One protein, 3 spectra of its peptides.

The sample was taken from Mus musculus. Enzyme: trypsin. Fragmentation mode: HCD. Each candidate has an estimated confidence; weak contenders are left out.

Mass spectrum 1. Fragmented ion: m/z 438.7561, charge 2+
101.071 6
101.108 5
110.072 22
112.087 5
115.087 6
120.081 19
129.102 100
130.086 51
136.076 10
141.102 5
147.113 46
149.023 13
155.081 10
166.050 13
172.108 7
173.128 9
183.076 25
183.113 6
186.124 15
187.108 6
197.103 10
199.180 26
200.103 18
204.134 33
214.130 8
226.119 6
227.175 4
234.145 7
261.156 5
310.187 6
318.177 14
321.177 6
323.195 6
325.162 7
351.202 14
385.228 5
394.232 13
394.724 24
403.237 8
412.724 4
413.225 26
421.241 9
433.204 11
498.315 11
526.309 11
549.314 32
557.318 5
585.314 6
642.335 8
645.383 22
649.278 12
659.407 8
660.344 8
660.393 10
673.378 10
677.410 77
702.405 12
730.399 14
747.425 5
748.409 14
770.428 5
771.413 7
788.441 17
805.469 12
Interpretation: AQGRIFGK, near certain, 99%
Peak assignments:
y1 147.113
y2 204.134
y3 351.202
y6 677.410
y7 805.469
y7++ 403.237
b2 200.103
b4 413.225
b5 526.309
b6 673.378
b7 730.399
y1-H2O 129.102
y1-NH3 130.086
y2-H2O 186.124
y2-NH3 187.108
y7-NH3 788.441
y7-NH3++ 394.724
b2-NH3 183.076
a2 172.108
a4 385.228
a5 498.315
a6 645.383
a7 702.405
int GR 214.130
imm(Q) 101.071
imm(K) 101.108
imm(R-NH3) 112.087
imm(F) 120.081

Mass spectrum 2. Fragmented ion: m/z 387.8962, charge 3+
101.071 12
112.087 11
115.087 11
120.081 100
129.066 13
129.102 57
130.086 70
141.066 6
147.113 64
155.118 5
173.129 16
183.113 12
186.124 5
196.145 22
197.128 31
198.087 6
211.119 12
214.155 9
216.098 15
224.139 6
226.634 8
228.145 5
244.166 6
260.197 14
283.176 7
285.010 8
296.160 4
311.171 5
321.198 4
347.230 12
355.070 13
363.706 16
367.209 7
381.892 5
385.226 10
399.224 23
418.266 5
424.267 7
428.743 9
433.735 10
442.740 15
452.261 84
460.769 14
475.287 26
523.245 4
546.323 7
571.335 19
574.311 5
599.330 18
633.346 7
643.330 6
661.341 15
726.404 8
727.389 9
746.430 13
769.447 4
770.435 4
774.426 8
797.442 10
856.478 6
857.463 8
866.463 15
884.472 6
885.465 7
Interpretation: QLARFAGASIK, near certain, 99%
Peak assignments:
y1 147.113
y2 260.197
y3 347.230
y4 418.266
y5 475.287
y6 546.323
y9++ 460.769
y1-H2O 129.102
y1-NH3 130.086
b2-H2O 224.139
b3-NH3 296.160
b4-NH3 452.261
b4-NH3++ 226.634
b5-NH3 599.330
b7-H2O 726.404
b7-NH3 727.389
b7-H2O++ 363.706
b8-H2O 797.442
b8-H2O++ 399.224
b9-H2O 884.472
b9-NH3 885.465
b9-H2O++ 442.740
a1 101.071
a2 214.155
precursor-H2O+++ 381.892
int AG 129.066
int GAS-H2O 198.087
int GAS 216.098
int AR 228.145
imm(R-NH3) 112.087
imm(F) 120.081

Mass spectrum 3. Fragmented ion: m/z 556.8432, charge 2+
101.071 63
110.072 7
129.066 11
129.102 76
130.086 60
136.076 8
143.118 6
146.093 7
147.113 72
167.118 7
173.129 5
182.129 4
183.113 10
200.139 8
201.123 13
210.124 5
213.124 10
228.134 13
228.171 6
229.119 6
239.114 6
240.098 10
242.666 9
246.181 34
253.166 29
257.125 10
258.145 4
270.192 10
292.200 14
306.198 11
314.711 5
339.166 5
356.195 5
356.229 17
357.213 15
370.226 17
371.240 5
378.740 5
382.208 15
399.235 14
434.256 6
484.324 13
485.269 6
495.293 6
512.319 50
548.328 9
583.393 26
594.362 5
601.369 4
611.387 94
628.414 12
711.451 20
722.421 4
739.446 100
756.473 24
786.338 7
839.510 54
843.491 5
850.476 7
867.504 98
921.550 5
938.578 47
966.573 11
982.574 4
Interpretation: IREIVQQVK, near certain, 99%
Peak assignments:
y1 147.113
y2 246.181
y5 601.369
y7 843.491
b2 270.192
b3 399.235
b4 512.319
b5 611.387
b5++ 306.198
b6 739.446
b6++ 370.226
b7 867.504
b7++ 434.256
b8 966.573
y1-H2O 129.102
y1-NH3 130.086
y2-H2O 228.171
y3-H2O 356.229
y3-NH3 357.213
y4-NH3 485.269
y8-NH3 982.574
b2-NH3 253.166
b3-NH3 382.208
b4-NH3 495.293
b5-NH3 594.362
b6-NH3 722.421
b7-NH3 850.476
a3 371.240
a4 484.324
a5 583.393
a6 711.451
a7 839.510
a8 938.578
precursor-NH3++ 548.328
int VQ-CO 200.139
int VQ 228.134
int QQ 257.125
int VQQ 356.195
imm(Q) 101.071

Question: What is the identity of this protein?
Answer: Insulin-like growth factor 2 mRNA-binding protein 2 (Igf2bp2, Q5SF07).

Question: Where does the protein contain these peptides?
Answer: QLARFAGASIK (445-455), AQGRIFGK (481-488), IREIVQQVK (568-576).

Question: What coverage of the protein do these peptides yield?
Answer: The coverage comes to 28 of 592 residues, or 5%.